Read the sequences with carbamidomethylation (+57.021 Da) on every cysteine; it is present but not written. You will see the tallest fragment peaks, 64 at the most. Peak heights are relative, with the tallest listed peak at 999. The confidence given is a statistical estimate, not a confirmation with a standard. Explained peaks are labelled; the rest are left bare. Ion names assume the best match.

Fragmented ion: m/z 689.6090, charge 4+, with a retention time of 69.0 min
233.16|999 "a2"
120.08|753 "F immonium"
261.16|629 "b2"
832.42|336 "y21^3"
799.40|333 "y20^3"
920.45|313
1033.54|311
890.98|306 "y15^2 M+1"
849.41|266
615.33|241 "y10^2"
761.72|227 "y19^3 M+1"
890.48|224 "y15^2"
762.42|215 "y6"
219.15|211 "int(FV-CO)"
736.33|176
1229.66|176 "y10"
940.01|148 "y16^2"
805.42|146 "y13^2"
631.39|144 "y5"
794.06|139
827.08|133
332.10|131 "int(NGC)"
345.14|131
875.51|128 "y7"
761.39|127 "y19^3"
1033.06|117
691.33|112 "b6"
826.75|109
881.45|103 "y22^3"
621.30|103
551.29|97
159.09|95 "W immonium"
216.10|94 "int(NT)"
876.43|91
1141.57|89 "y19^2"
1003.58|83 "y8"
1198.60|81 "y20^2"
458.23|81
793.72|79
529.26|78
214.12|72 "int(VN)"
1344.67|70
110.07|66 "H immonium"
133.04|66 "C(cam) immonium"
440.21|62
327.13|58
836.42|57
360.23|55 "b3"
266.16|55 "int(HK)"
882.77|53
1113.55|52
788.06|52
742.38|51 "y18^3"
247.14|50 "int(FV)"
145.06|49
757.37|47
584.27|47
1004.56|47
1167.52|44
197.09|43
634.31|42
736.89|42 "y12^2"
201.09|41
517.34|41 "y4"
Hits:
* IFVNGCWVGIHKDPEQLMNTLRK 0.99
Modifications: only the fixed ones
Molecular formula: C123H195N35O33S2
Mass error: -1.1 ppm
Protein match: DNA-directed RNA polymerase II subunit RPB2 (POLR2B, P30876)
Residues: 567-589
Taxon: Homo sapiens
Neutral mass: 2754.407 Da

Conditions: The sample derives from Homo sapiens. Sample details: extract: whole proteome; method: triplex SILAC (light/medium/heavy), basic reversed-phase fractionation, Q Exactive; silac mix: light lenalidomide 1 uM, medium lenalidomide 10 uM, heavy DMSO; fraction: 06. Protease: trypsin. Fragmentation was carried out by HCD.